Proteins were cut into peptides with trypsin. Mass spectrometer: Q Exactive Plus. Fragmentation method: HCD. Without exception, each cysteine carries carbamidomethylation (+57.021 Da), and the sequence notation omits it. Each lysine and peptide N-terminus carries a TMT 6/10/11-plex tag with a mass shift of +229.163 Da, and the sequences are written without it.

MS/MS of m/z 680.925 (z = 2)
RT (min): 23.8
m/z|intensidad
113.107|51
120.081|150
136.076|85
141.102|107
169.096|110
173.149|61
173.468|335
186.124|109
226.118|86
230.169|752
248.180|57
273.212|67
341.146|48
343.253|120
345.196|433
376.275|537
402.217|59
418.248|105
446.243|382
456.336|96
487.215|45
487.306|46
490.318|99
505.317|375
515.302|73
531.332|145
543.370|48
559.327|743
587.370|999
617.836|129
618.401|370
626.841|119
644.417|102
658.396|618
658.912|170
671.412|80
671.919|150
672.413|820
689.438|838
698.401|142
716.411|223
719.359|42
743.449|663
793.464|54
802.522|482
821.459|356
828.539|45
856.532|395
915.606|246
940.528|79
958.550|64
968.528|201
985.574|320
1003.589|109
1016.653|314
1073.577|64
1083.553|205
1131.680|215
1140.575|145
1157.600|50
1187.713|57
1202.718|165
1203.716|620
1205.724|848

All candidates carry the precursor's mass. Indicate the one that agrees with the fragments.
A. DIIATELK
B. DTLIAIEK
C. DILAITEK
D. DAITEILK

Pick B, DTLIAIEK.

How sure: 0.99
Fragment annotation:
230.17 → whole tag
345.20 → b1
376.28 → y1
418.25 → a2
446.24 → b2
487.31 → y2-H2O
505.32 → y2
531.33 → a3
559.33 → b3
618.40 → y3
644.42 → a4
671.92 → prec-H2O²⁺
672.41 → b4
689.44 → y4
743.45 → b5
802.52 → y5
828.54 → a6
856.53 → b6
915.61 → y6
985.57 → b7
1016.65 → y7